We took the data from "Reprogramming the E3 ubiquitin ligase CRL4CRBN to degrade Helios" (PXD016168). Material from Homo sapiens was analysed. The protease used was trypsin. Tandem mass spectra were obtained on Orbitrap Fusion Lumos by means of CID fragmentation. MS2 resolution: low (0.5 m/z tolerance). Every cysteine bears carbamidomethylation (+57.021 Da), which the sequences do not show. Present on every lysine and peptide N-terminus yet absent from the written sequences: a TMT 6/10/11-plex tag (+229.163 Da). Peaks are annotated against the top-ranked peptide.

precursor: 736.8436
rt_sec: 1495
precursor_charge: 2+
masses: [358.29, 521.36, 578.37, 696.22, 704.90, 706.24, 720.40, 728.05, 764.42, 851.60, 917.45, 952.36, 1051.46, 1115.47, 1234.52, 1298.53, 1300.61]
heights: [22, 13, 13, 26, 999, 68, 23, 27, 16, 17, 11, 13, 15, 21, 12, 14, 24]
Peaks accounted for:
1115.47 → y_9
358.29 → b_1 +Q
521.36 → b_2 +Y
578.37 → b_3 +G
764.42 → b_4 +W
1298.53 → b_9
728.05 → parent-H2O²⁺
What it could be:
- QYGWSGNM[Oxidation]ER (0.90)
PTMs: oxidation on M8; Formula: C60[13C]4H94N17[15N]O20S; Monoisotopic mass: 1471.6717 Da; Intensity explained: 9%; Cleavages seen: 5 of 9; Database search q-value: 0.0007; Peptide ends: one end was not made by the enzyme; Stretches of unproven order: S5-E9